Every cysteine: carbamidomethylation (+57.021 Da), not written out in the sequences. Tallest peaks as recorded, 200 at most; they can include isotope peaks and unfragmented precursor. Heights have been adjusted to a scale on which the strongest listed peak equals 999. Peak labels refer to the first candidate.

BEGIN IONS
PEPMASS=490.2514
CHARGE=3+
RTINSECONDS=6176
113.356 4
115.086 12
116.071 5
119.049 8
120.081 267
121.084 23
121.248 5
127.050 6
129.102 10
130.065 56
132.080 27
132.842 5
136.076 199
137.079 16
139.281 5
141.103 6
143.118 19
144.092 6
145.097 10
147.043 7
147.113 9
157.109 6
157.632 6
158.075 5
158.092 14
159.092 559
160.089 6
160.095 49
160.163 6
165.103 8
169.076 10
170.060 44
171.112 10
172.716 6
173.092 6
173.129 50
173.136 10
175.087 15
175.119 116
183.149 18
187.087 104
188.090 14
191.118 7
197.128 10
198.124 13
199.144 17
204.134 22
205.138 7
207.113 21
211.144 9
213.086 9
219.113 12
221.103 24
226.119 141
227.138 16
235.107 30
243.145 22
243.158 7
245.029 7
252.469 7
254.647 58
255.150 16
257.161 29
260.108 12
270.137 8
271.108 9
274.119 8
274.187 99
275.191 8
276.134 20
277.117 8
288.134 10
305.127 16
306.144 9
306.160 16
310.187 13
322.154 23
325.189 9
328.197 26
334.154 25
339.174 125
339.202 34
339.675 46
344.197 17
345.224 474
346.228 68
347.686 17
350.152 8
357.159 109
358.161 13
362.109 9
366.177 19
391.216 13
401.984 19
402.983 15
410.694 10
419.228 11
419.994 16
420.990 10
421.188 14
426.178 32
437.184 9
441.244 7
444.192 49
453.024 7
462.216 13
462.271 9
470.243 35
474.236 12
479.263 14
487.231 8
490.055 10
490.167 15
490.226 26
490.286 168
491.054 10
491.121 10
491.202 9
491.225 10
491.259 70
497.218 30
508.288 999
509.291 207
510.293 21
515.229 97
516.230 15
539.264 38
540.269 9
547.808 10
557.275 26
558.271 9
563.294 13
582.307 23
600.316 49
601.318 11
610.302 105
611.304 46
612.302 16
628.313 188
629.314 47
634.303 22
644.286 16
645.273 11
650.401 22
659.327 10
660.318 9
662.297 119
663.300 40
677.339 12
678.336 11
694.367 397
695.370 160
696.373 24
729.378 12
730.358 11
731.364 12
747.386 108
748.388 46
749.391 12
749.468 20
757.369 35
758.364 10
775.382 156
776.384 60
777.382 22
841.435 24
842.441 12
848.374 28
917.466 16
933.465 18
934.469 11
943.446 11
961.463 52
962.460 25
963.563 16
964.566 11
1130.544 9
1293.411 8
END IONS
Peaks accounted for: 175.119 (y1) | 274.187 (y2) | 345.224 (y3) | 508.288 (y4) | 254.647 (y4++) | 694.367 (y5) | 347.686 (y5++) | 841.435 (y6) | 1130.544 (y9) | 211.144 (b2) | 339.202 (b3) | 470.243 (b4) | 557.275 (b5) | 628.313 (b6) | 775.382 (b7) | 961.463 (b8) | 157.109 (y1-H2O) | 158.092 (y1-NH3) | 257.161 (y2-NH3) | 328.197 (y3-NH3) | 677.339 (y5-NH3) | 339.174 (y5-NH3++) | 539.264 (b5-H2O) | 610.302 (b6-H2O) | 757.369 (b7-H2O) | 943.446 (b8-H2O) | 183.149 (a2) | 600.316 (a6) | 747.386 (a7) | 933.465 (a8) | 143.118 (internal AV-CO) | 171.112 (internal AV) | 191.118 (internal AF-CO) | 198.124 (internal PQ-CO) | 207.113 (internal YA-CO) | 219.113 (internal AF) | 226.119 (internal PQ) | 235.107 (internal YA) | 260.108 (internal QM) | 288.134 (internal SAF-H2O) | 306.144 (internal SAF) | 306.160 (internal FW-CO) | 322.154 (internal WY-CO) | 334.154 (internal FW) | 350.152 (internal WY) | 357.159 (internal PQM) | 421.188 (internal WYA) | 437.184 (internal MSAF) | 444.192 (internal PQMS) | 497.218 (internal FWY) | 515.229 (internal PQMSA) | 662.297 (internal PQMSAF) | 120.081 (immonium F) | 136.076 (immonium Y) | 159.092 (immonium W) | 121.084 (immonium F isotope) | 137.079 (immonium Y isotope) | 160.095 (immonium W isotope) | 255.150 (y4++ isotope) | 275.191 (y2 isotope) | 339.675 (y5-NH3++ isotope) | 346.228 (y3 isotope) | 358.161 (internal PQM isotope) | 509.291 (y4 isotope) | 510.293 (y4 2nd isotope) | 516.230 (internal PQMSA isotope) | 540.269 (b5-H2O isotope) | 601.318 (a6 isotope) | 611.304 (b6-H2O isotope) | 612.302 (b6-H2O 2nd isotope) | 629.314 (b6 isotope) | 663.300 (internal PQMSAF isotope) | 695.370 (y5 isotope) | 696.373 (y5 2nd isotope) | 748.388 (a7 isotope) | 749.391 (a7 2nd isotope) | 776.384 (b7 isotope) | 777.382 (b7 2nd isotope) | 842.441 (y6 isotope) | 934.469 (a8 isotope) | 962.460 (b8 isotope)
Peptide call: IPQMSAFWYAVR [high]
Modified residues: none
Chemical formula: C70H101N17O16S
Monoisotopic mass: 1467.7333 Da
Error: -0.6 ppm
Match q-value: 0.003
Measured neutral mass: 1467.732 Da
Order taken from the database: I1-P2

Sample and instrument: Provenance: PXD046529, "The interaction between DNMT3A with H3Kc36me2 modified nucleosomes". The biological source of the sample is Homo sapiens. Conditions of this sample: material: recombinant DNMT3A1 (1-427) in complex with H3Kc36me2 nucleosomes; treatment: EDC/sulfo-NHS cross-linking; extract: gel bands above DNMT3A1 1-427, tryptic digest. Peptides were produced with trypsin as the protease. MS used: Orbitrap Fusion Lumos.